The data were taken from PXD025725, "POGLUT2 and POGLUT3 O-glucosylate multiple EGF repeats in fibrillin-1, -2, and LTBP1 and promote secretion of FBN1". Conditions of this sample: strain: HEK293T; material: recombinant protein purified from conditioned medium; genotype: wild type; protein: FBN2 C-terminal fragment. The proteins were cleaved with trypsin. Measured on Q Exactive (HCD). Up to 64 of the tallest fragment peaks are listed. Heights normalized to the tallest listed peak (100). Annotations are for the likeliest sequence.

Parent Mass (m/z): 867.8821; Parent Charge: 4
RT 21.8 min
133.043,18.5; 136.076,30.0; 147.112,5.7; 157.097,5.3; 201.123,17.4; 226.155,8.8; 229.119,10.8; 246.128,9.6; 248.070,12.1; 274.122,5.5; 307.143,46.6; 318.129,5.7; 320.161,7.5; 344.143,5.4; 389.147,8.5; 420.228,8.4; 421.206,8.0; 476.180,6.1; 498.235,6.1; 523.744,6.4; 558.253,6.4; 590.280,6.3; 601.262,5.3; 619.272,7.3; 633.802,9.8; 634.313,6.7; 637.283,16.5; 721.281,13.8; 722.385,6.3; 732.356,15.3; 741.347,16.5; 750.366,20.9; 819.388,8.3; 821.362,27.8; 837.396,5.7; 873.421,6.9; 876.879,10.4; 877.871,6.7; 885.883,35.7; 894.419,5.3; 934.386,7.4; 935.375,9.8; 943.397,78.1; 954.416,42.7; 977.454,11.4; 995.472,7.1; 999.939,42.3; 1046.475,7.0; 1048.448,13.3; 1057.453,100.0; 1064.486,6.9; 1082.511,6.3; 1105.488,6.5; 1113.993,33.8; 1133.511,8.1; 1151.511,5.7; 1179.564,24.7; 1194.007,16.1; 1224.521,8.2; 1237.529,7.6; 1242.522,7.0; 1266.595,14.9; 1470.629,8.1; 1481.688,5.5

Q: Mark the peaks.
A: 147.112 -> y1; 307.143 -> y2; 420.228 -> y3; 954.416 -> y7; 1179.564 -> y9; 590.280 -> y9++; 1266.595 -> y10; 633.802 -> y10++; 1481.688 -> y12; 741.347 -> y12++; 821.362 -> y13++; 885.883 -> y14++; 943.397 -> y15++; 999.939 -> y16++; 1057.453 -> y17++; 1113.993 -> y18++; 1194.007 -> y19++; 1237.529 -> y20++; 157.097 -> b2; 320.161 -> b3; 421.206 -> b4; 637.283 -> b6; 750.366 -> b7; 837.396 -> b8; 894.419 -> b9; 995.472 -> b10; 1242.522 -> b12; 1470.629 -> b14; 876.879 -> y14-H2O++; 934.386 -> y15-H2O++; 1048.448 -> y17-H2O++; 1105.488 -> y18-NH3++; 619.272 -> b6-H2O; 732.356 -> b7-H2O; 819.388 -> b8-H2O; 977.454 -> b10-H2O; 1064.486 -> b11-H2O; 1224.521 -> b12-H2O; 201.123 -> int IS; 226.155 -> int PK; 229.119 -> int DI; 246.128 -> int C[+57.0215]I-CO; 248.070 -> int SC[+57.0215]; 274.122 -> int C[+57.0215]I; 318.129 -> int TTD; 344.143 -> int DLD; 389.147 -> int C[+57.0215]ID; 476.180 -> int SC[+57.0215]ID; 133.043 -> Imm-C(cam); 136.076 -> Imm-Y

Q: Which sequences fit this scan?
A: VGYTTDISGTSC[+57.0215]IDLDEC[+57.0215]SQSPKPC[+57.0215]NYIC[+57.0215]K
Confidence in the match: 0.99

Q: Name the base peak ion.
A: The ion y17++ gives the peak at m/z 1057.453; it corresponds to the last 17 residues (DLDECSQSPKPCNYICK), charge 2+.

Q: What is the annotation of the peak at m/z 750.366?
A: m/z: 750.366 | Ion: b7 | Description: the first 7 residues (VGYTTDI), charge 1+

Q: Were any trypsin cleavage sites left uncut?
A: Count: 0.